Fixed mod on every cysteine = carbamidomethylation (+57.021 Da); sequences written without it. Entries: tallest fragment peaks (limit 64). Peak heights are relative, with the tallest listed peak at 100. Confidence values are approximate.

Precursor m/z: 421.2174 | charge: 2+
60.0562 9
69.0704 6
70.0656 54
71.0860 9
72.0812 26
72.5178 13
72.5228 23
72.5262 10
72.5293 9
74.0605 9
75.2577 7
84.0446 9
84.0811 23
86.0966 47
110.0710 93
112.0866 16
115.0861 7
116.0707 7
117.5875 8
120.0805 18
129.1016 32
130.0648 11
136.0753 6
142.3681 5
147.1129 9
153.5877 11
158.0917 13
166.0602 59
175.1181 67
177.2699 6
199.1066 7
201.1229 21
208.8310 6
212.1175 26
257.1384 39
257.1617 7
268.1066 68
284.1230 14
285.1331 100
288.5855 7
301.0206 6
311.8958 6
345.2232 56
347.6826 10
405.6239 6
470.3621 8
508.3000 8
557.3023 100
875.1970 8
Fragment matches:
m/z 175.1181: y1
m/z 345.2232: y3
m/z 557.3023: y5
m/z 347.6826: y6^2
m/z 285.1331: b2
m/z 158.0917: y1-NH3
m/z 257.1617: y2-NH3
m/z 257.1384: a2
m/z 284.1230: internal PDA
m/z 70.0656: P immonium
m/z 72.0812: V immonium
m/z 110.0710: H immonium
m/z 112.0866: R-NH3 immonium
m/z 120.0805: F immonium
Best hit: FHPDAVR
Estimated confidence: 95%
Error: -4.7 ppm | Bonds covered: 4 of 6 | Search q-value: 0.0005 | Precursor neutral mass: 840.420 Da

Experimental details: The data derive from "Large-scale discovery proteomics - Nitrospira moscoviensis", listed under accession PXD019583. In terms of species, the sample is from Nitrospira moscoviensis. Experimental condition: run type: fraction series; strain: M-1; genome: NZ_CP011801.1; material: cells; medium: NOB mineral salts medium with nitrite; setting: membrane bioreactor, steady state; extract: soluble protein fraction, high pH reversed-phase fractionated; fraction: high pH fraction 8. The protein sample was treated with trypsin for digestion. Analysis was carried out on Q Exactive.